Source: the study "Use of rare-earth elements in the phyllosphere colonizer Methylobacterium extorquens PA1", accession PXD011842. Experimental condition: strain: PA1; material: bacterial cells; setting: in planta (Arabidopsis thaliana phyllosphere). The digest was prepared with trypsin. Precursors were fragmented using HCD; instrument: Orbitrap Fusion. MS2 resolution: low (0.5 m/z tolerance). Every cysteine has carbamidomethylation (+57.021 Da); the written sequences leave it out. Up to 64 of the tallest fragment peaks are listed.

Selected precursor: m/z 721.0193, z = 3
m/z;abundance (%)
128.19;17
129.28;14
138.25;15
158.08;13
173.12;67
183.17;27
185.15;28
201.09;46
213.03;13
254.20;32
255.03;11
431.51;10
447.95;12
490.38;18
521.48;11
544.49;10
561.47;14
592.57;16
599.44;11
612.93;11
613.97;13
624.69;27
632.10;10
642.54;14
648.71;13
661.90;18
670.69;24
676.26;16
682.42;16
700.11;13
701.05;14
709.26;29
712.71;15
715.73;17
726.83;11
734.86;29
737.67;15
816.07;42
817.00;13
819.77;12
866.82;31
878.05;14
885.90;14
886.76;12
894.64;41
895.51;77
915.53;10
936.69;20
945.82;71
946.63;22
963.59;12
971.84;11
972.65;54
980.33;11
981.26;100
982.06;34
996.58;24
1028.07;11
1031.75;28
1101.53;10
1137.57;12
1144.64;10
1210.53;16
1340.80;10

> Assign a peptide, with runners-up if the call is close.
VTATGTYQDSAATGEFAGTKGK 99%

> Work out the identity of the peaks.
y20++ 981.26, y19++ 945.82, a2 173.12, b2 201.09, y16++ 816.07, y9 894.64, b3-H2O 254.20, y17++ 866.82, y21++ 1031.75, b2-H2O 183.17, y14++ 670.69, y19-H2O++ 936.69, y5 490.38, y6 561.47, y12 1137.57, y9++ 447.95, y13++ 612.93, y16+++ or y6-NH3 544.49, b19++ 915.53

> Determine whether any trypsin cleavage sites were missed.
The sequence shows 1: after K20.

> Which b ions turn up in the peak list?
b2 and b19.

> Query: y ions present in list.
y5, y6, y9, y12, y13, y14, y16, y17, y19, y20 and y21.